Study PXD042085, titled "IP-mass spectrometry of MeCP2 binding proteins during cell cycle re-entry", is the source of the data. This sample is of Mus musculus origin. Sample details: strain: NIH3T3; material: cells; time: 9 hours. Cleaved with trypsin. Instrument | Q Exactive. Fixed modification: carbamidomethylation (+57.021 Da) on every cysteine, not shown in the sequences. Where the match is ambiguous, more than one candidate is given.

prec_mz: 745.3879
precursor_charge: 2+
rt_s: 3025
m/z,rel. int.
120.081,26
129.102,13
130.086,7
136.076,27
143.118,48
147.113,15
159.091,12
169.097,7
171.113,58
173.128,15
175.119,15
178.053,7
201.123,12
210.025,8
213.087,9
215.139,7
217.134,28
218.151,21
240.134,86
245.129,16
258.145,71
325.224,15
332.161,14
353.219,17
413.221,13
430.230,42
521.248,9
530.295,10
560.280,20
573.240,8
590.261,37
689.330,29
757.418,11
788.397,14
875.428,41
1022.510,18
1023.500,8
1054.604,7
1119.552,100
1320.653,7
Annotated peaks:
ion	m/z
y1	147.11
y2	218.15
y4	430.23
y5	590.26
y6	689.33
y7	788.40
y8	875.43
y10	1119.55
y10²⁺	560.28
b2	171.11
b3	258.15
y1-H2O	129.10
y1-NH3	130.09
y2-NH3	201.12
y5-NH3	573.24
b3-H2O	240.13
b4-H2O	353.22
a2	143.12
int. PD	213.09
int. PF-CO	217.13
int. PF	245.13
int. PFS	332.16
int. PFSVV	530.30
immonium F	120.08
Best match: AVSLPFSVVCPDAK
Probability: 0.99
Modified residues: only the fixed ones; Error: -2.3 ppm; Cleavages seen: 10 of 13; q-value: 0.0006; Source protein: Progranulin (Grn, P28798); Protein's organism: Mus musculus